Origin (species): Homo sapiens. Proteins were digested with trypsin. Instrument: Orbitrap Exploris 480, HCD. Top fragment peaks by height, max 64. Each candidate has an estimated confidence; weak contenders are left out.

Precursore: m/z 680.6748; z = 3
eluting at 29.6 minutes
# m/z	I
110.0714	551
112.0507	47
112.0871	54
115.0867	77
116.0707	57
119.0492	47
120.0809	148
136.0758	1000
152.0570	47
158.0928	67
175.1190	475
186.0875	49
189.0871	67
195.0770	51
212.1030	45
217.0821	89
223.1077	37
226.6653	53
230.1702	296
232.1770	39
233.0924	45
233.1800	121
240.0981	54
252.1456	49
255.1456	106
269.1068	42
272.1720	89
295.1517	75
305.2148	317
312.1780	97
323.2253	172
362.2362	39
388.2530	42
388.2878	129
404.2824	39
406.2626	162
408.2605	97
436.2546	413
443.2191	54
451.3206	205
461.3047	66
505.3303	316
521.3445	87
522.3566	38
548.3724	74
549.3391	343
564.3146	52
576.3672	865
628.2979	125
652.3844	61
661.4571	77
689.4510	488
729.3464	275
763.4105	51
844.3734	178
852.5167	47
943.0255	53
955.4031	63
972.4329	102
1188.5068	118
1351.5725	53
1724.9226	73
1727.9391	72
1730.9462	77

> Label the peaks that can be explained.
y1 175.1190; y2 312.1780; y3 443.2191; y5 628.2979; y6 729.3464; y7 844.3734; y8 972.4329; y10 1188.5068; y11 1351.5725; b1 406.2626; b2 505.3303; b3 576.3672; b4 689.4510; b5 852.5167; y1-NH3 158.0928; y2-NH3 295.1517; y8-NH3 955.4031; a3 548.3724; a4 661.4571; int GQ 186.0875; int SE-CO 189.0871; int SE 217.0821; int MH 269.1068; imm(H) 110.0714; imm(R-NH3) 112.0871; imm(Y) 136.0758; intact tag 305.2148

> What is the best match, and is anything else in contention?
[TMTpro]-TVAIYSEQDTGQMHR
Certainty: secure